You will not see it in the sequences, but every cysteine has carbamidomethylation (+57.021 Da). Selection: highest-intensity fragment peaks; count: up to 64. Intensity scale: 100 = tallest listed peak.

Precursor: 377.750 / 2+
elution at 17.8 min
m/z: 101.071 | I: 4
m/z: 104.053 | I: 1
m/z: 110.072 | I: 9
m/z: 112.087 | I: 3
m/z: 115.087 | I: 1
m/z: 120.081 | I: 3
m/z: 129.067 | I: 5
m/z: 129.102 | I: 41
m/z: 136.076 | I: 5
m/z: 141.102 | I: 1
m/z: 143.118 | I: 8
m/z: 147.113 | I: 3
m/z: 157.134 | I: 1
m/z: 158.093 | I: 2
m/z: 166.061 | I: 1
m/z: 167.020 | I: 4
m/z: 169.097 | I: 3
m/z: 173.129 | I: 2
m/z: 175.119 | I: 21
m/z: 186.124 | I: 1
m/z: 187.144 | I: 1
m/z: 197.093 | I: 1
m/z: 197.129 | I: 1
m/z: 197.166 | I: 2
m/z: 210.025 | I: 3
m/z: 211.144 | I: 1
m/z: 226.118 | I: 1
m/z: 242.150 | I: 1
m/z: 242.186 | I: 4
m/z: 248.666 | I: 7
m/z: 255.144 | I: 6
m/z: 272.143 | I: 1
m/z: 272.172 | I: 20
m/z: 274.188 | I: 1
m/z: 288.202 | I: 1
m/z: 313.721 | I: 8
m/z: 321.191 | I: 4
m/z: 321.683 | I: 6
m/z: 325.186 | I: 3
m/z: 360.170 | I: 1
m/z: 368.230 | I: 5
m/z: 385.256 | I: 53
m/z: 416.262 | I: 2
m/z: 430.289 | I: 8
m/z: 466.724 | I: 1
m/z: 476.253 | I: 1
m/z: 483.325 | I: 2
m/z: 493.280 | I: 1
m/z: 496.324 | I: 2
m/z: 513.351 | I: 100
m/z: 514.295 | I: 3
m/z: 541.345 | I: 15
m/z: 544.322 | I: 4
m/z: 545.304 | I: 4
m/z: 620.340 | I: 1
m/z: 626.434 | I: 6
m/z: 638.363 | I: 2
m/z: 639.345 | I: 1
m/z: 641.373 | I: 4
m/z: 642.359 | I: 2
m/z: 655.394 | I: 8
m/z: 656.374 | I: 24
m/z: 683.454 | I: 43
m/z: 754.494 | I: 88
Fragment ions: y1 at 175.119, y2 at 272.172, y3 at 385.256, y4 at 513.351, y5 at 626.434, y5^2+ at 313.721, y6 at 683.454, b2 at 129.067, b3 at 242.150, b5 at 483.325, y1-NH3 at 158.093, y2-NH3 at 255.144, y3-NH3 at 368.230, y4-NH3 at 496.324, y4-NH3^2+ at 248.666, a2 at 101.071, p at 754.494, internal IP at 211.144, internal IK at 242.186, imm R-NH3 at 112.087
Proposed peptide: AGIKIPR [99%]
Modified residues: none
Calculated mass: 753.4861 Da
Precursor neutral mass: 753.485 Da
Residues whose order the peaks leave open: none

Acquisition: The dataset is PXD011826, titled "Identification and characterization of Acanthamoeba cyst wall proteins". Material from Acanthamoeba castellanii str. Neff was analysed. Experimental condition: strain: Neff; material: purified mature cyst walls. Protease used: trypsin.